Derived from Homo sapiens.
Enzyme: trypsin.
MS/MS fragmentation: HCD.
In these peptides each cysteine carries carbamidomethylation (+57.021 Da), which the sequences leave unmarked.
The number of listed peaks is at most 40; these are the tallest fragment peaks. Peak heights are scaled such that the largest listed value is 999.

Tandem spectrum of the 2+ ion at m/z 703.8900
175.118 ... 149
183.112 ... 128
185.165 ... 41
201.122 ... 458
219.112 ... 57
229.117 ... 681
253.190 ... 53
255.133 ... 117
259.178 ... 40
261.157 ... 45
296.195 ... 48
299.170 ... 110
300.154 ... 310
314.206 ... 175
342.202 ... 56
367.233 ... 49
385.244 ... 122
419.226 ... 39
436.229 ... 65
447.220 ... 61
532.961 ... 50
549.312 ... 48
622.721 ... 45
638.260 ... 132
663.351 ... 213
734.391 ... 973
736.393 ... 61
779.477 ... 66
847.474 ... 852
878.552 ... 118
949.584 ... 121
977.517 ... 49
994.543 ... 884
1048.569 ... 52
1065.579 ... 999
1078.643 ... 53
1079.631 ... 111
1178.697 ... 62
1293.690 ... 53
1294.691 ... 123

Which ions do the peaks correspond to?
175.118 = y1, 436.229 = y3, 549.312 = y4, 663.351 = y5, 734.391 = y6, 847.474 = y7, 994.543 = y8, 1065.579 = y9, 1293.690 = y11, 229.117 = b2, 342.202 = b3, 977.517 = y8-NH3, 201.122 = a2, 314.206 = a3, 219.112 = AF internal, 261.157 = FI internal, 299.170 = IAN internal, 300.154 = N(+0.98)LA internal, 447.220 = N(+0.98)LAF internal

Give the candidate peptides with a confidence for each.
LN(+0.98)LAFIANLFNR (0.99)

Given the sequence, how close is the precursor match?
Computed m/z 703.8932, giving -4.5 ppm error.

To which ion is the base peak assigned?
What appears at m/z 1065.579 is y9, namely the last 9 residues (AFIANLFNR), charge 1+.

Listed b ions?
b2 and b3.